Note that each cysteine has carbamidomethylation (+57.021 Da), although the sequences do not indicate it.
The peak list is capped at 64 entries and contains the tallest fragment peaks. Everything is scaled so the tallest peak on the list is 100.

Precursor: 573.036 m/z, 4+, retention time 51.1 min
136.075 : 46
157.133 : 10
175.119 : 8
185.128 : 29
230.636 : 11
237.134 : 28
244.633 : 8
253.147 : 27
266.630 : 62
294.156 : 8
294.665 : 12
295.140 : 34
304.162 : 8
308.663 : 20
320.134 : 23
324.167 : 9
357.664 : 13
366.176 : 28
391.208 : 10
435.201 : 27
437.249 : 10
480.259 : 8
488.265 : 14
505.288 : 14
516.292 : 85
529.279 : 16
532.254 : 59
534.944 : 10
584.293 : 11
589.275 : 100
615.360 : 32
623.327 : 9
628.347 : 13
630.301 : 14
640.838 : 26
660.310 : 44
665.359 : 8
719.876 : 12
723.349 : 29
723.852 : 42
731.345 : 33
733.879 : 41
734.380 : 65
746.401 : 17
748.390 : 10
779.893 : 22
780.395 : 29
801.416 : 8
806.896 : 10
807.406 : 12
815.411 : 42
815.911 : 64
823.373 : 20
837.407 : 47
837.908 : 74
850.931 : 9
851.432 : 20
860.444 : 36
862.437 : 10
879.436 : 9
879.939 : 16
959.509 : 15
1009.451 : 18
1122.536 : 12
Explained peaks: 175.119 -> y_1 | 304.162 -> y_2 | 435.201 -> y_3 | 532.254 -> y_4 | 266.630 -> y_4++ | 589.275 -> y_5 | 295.140 -> y_5++ | 660.310 -> y_6 | 823.373 -> y_7 | 1009.451 -> y_8 | 1122.536 -> y_9 | 630.301 -> y_10++ | 723.349 -> y_12++ | 779.893 -> y_13++ | 837.407 -> y_14++ | 237.134 -> b_2 | 294.156 -> b_3 | 391.208 -> b_4 | 488.265 -> b_5 | 244.633 -> b_5++ | 308.663 -> b_6++ | 731.345 -> b_7 | 366.176 -> b_7++ | 584.293 -> b_11++ | 640.838 -> b_12++ | 733.879 -> b_13++ | 815.411 -> b_14++ | 850.931 -> b_15++ | 879.436 -> b_16++ | 357.664 -> b_7-NH3++ | 806.896 -> b_14-NH3++ | 324.167 -> internal SVH | 437.249 -> internal LSVH | 136.075 -> Y immonium | 723.852 -> y_12++ M+1 | 734.380 -> b_13++ M+1 | 780.395 -> y_13++ M+1 | 815.911 -> b_14++ M+1 | 837.908 -> y_14++ M+1 | 879.939 -> b_16++ M+1
Ranking:
1. VHGPPQDLSVHLWYAGPMER | 99%
Modifications: none
Elemental formula: C104H153N29O28S
Monoisotopic mass: 2288.1161 Da
Share of listed intensity explained: 72%
Cleavages seen: 17 of 19
Protein's organism: Homo sapiens
Residues the ladder does not order: V1-H2, S9-V10

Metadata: The sample was prepared from Homo sapiens. Frag. method: HCD.